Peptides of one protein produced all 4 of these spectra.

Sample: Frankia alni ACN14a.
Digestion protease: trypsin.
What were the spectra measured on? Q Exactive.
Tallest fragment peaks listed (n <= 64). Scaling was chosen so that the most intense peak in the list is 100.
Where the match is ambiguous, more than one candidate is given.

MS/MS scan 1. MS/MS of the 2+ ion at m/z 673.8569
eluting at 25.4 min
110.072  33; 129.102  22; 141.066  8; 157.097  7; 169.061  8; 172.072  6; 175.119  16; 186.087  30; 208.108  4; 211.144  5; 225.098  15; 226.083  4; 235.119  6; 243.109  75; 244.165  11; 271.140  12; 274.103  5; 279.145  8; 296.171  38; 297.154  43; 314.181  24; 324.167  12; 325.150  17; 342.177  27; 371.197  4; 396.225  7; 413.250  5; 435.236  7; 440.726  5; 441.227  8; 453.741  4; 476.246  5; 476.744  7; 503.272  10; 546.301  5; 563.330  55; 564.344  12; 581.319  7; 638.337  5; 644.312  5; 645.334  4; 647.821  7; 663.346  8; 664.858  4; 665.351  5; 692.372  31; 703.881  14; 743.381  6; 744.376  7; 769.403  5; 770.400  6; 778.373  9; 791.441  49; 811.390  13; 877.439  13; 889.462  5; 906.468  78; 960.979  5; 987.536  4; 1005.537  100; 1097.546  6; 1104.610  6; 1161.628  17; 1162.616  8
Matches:
1. ANGVVDVEPYRK (confident)
Peaks accounted for:
110.072  33 "unassigned"; 129.102  22 "y1-H2O"; 141.066  8 "unassigned"; 157.097  7 "int(GV)"; 169.061  8 "b2-NH3"; 172.072  6 "int(NG)"; 175.119  16 "unassigned"; 186.087  30 "b2"; 208.108  4 "unassigned"; 211.144  5 "unassigned"; 225.098  15 "b3-H2O"; 226.083  4 "b3-NH3"; 235.119  6 "unassigned"; 243.109  75 "b3"; 244.165  11 "unassigned"; 271.140  12 "int(NGV)"; 274.103  5 "unassigned"; 279.145  8 "unassigned"; 296.171  38 "unassigned"; 297.154  43 "unassigned"; 314.181  24 "a4"; 324.167  12 "b4-H2O"; 325.150  17 "b4-NH3"; 342.177  27 "b4"; 371.197  4 "unassigned"; 396.225  7 "y6^2"; 413.250  5 "unassigned"; 435.236  7 "unassigned"; 440.726  5 "unassigned"; 441.227  8 "unassigned"; 453.741  4 "y7^2"; 476.246  5 "unassigned"; 476.744  7 "unassigned"; 503.272  10 "y8^2"; 546.301  5 "y4-NH3"; 563.330  55 "y4"; 564.344  12 "unassigned"; 581.319  7 "y10^2"; 638.337  5 "y11^2"; 644.312  5 "unassigned"; 645.334  4 "unassigned"; 647.821  7 "unassigned"; 663.346  8 "unassigned"; 664.858  4 "precursor-H2O^2"; 665.351  5 "unassigned"; 692.372  31 "y5"; 703.881  14 "unassigned"; 743.381  6 "unassigned"; 744.376  7 "unassigned"; 769.403  5 "unassigned"; 770.400  6 "unassigned"; 778.373  9 "unassigned"; 791.441  49 "y6"; 811.390  13 "unassigned"; 877.439  13 "unassigned"; 889.462  5 "unassigned"; 906.468  78 "y7"; 960.979  5 "unassigned"; 987.536  4 "unassigned"; 1005.537  100 "y8"; 1097.546  6 "unassigned"; 1104.610  6 "y9"; 1161.628  17 "y10"; 1162.616  8 "unassigned"

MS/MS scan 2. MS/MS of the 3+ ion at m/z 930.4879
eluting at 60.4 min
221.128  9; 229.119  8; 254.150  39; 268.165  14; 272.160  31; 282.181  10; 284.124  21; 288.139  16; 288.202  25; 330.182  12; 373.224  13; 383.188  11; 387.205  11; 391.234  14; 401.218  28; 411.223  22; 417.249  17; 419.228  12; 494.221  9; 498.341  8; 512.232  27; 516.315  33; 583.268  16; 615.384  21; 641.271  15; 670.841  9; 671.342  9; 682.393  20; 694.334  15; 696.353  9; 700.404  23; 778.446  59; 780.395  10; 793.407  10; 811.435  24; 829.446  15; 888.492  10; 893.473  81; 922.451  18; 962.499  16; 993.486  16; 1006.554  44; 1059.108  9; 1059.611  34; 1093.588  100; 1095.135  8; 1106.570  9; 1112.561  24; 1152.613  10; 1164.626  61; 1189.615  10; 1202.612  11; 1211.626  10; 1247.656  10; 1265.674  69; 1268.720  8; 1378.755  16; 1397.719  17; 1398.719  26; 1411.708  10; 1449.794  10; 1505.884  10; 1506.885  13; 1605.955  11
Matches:
1. VATFPAIEPADVEALTASIDYVVERL (confident)
Peaks accounted for:
221.128  9 "unassigned"; 229.119  8 "int(VE)"; 254.150  39 "b3-H2O"; 268.165  14 "unassigned"; 272.160  31 "b3"; 282.181  10 "int(PAI)"; 284.124  21 "int(PAD)"; 288.139  16 "unassigned"; 288.202  25 "y2"; 330.182  12 "unassigned"; 373.224  13 "unassigned"; 383.188  11 "unassigned"; 387.205  11 "unassigned"; 391.234  14 "a4"; 401.218  28 "b4-H2O"; 411.223  22 "int(PAIE)"; 417.249  17 "y3"; 419.228  12 "b4"; 494.221  9 "unassigned"; 498.341  8 "unassigned"; 512.232  27 "int(PADVE)"; 516.315  33 "y4"; 583.268  16 "int(PADVEA)"; 615.384  21 "y5"; 641.271  15 "unassigned"; 670.841  9 "unassigned"; 671.342  9 "unassigned"; 682.393  20 "b7-H2O"; 694.334  15 "unassigned"; 696.353  9 "unassigned"; 700.404  23 "b7"; 778.446  59 "y6"; 780.395  10 "unassigned"; 793.407  10 "unassigned"; 811.435  24 "b8-H2O"; 829.446  15 "b8"; 888.492  10 "unassigned"; 893.473  81 "y7"; 922.451  18 "unassigned"; 962.499  16 "unassigned"; 993.486  16 "unassigned"; 1006.554  44 "y8"; 1059.108  9 "unassigned"; 1059.611  34 "unassigned"; 1093.588  100 "y9"; 1095.135  8 "unassigned"; 1106.570  9 "unassigned"; 1112.561  24 "b11"; 1152.613  10 "unassigned"; 1164.626  61 "y10"; 1189.615  10 "unassigned"; 1202.612  11 "unassigned"; 1211.626  10 "b12"; 1247.656  10 "y11-H2O"; 1265.674  69 "y11"; 1268.720  8 "unassigned"; 1378.755  16 "y12"; 1397.719  17 "unassigned"; 1398.719  26 "unassigned"; 1411.708  10 "b14"; 1449.794  10 "y13"; 1505.884  10 "unassigned"; 1506.885  13 "unassigned"; 1605.955  11 "unassigned"

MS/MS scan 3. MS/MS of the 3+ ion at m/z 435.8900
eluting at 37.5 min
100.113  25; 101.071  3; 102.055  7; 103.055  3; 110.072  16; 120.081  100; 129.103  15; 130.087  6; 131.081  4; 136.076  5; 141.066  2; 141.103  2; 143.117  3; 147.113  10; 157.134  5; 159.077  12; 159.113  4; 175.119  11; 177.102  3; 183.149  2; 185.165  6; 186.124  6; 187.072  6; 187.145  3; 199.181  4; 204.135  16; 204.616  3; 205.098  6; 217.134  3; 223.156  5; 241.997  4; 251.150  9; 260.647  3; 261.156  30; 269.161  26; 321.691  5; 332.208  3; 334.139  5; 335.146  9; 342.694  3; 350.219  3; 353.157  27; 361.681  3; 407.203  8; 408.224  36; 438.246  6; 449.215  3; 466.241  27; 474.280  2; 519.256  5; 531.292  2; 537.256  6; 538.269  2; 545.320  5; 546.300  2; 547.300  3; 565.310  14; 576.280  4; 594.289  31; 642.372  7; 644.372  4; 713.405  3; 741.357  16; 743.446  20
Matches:
1. SQHLVFGEFGGK (confident)
Peaks accounted for:
100.113  25 "unassigned"; 101.071  3 "immonium Q"; 102.055  7 "immonium E"; 103.055  3 "unassigned"; 110.072  16 "immonium H"; 120.081  100 "immonium F"; 129.103  15 "y1-H2O"; 130.087  6 "y1-NH3"; 131.081  4 "y3^2"; 136.076  5 "unassigned"; 141.066  2 "unassigned"; 141.103  2 "unassigned"; 143.117  3 "unassigned"; 147.113  10 "y1"; 157.134  5 "unassigned"; 159.077  12 "int(GE-CO)"; 159.113  4 "unassigned"; 175.119  11 "unassigned"; 177.102  3 "int(FG-CO)"; 183.149  2 "unassigned"; 185.165  6 "unassigned"; 186.124  6 "y2-H2O"; 187.072  6 "int(GE)"; 187.145  3 "unassigned"; 199.181  4 "unassigned"; 204.135  16 "y2"; 204.616  3 "y4^2"; 205.098  6 "int(FG)"; 217.134  3 "unassigned"; 223.156  5 "int(HL-CO)"; 241.997  4 "unassigned"; 251.150  9 "int(HL)"; 260.647  3 "unassigned"; 261.156  30 "y3"; 269.161  26 "unassigned"; 321.691  5 "unassigned"; 332.208  3 "unassigned"; 334.139  5 "int(FGE)"; 335.146  9 "b3-H2O"; 342.694  3 "unassigned"; 350.219  3 "int(HLV)"; 353.157  27 "b3"; 361.681  3 "unassigned"; 407.203  8 "unassigned"; 408.224  36 "y4"; 438.246  6 "a4"; 449.215  3 "b4-NH3"; 466.241  27 "b4"; 474.280  2 "unassigned"; 519.256  5 "y5-H2O"; 531.292  2 "unassigned"; 537.256  6 "unassigned"; 538.269  2 "unassigned"; 545.320  5 "unassigned"; 546.300  2 "unassigned"; 547.300  3 "b5-H2O"; 565.310  14 "b5"; 576.280  4 "y6-H2O"; 594.289  31 "y6"; 642.372  7 "unassigned"; 644.372  4 "unassigned"; 713.405  3 "unassigned"; 741.357  16 "y7"; 743.446  20 "unassigned"

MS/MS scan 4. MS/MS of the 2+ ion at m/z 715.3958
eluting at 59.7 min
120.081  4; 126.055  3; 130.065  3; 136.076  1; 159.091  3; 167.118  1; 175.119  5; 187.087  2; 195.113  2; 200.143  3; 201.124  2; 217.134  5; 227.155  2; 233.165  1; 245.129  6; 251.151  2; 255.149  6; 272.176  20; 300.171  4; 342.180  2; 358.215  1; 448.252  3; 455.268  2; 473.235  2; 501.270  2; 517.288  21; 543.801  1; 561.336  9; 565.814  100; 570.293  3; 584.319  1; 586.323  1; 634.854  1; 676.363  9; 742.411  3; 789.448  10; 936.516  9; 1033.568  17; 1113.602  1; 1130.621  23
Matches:
1. WIPPFLDLTTAR (confident)
Peaks accounted for:
120.081  4 "immonium F"; 126.055  3 "unassigned"; 130.065  3 "unassigned"; 136.076  1 "unassigned"; 159.091  3 "immonium W"; 167.118  1 "int(PP-CO)"; 175.119  5 "y1"; 187.087  2 "unassigned"; 195.113  2 "int(PP)"; 200.143  3 "unassigned"; 201.124  2 "unassigned"; 217.134  5 "int(PF-CO)"; 227.155  2 "unassigned"; 233.165  1 "unassigned"; 245.129  6 "int(PF)"; 251.151  2 "unassigned"; 255.149  6 "unassigned"; 272.176  20 "a2"; 300.171  4 "b2"; 342.180  2 "int(PPF)"; 358.215  1 "int(PFL)"; 448.252  3 "y4"; 455.268  2 "int(IPPF)"; 473.235  2 "unassigned"; 501.270  2 "unassigned"; 517.288  21 "y9^2"; 543.801  1 "unassigned"; 561.336  9 "y5"; 565.814  100 "y10^2"; 570.293  3 "int(PPFLD)"; 584.319  1 "unassigned"; 586.323  1 "int(PFLDL)"; 634.854  1 "unassigned"; 676.363  9 "y6"; 742.411  3 "unassigned"; 789.448  10 "y7"; 936.516  9 "y8"; 1033.568  17 "y9"; 1113.602  1 "y10-NH3"; 1130.621  23 "y10"

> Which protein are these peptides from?
Phosphoserine aminotransferase (serC, Q0RUF0).

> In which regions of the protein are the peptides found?
SQHLVFGEFGGK (98-109), WIPPFLDLTTAR (229-240), ANGVVDVEPYRK (330-341), VATFPAIEPADVEALTASIDYVVERL (349-374).

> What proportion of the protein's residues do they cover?
62 of the 374 residues, or 17%.